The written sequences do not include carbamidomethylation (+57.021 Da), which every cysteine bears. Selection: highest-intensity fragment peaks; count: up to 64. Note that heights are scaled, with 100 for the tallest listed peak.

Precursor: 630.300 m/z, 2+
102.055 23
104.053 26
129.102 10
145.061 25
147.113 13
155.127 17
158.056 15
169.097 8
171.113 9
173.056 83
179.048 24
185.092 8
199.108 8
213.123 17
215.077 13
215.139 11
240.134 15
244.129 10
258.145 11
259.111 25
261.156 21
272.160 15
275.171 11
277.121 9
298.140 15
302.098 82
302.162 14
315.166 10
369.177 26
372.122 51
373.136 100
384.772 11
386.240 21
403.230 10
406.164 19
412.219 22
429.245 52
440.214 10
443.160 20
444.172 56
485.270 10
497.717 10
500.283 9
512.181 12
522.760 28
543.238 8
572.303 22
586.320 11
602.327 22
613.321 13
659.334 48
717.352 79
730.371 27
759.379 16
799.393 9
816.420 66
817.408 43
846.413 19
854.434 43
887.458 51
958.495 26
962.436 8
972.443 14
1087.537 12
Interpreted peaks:
- 102.055: immonium E
- 129.102: y1-H2O
- 145.061: a1
- 147.113: y1
- 171.113: int AV
- 173.056: b1
- 258.145: y2-NH3
- 275.171: y2
- 302.098: b2
- 373.136: b3
- 403.230: y3
- 444.172: b4
- 543.238: b5
- 602.327: y5
- 717.352: y6
- 799.393: y7-NH3
- 816.420: y7
- 887.458: y8
- 958.495: y9
- 1087.537: y10
Possible identities:
1. (carb)-EEAAVDAQQQK | 99%
Mods: carbamylation on the N-terminus
Molecular formula: C50H82N16O22
Theoretical neutral mass: 1258.5790 Da
Protein: Plectin (PLEC, Q15149)
Protein positions: 1542-1552
Organism: Homo sapiens
Precursor neutral mass: 1258.585 Da

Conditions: The origin of the sample is Homo sapiens. Experimental condition: material: cells; strain: 143B.TK- and its rho0 derivative (mixed); method: SILAC labelling, Q Exactive; silac mix: rho0 cells versus parental 143B.TK- cells. Digestion: trypsin. Fragmentation used: HCD.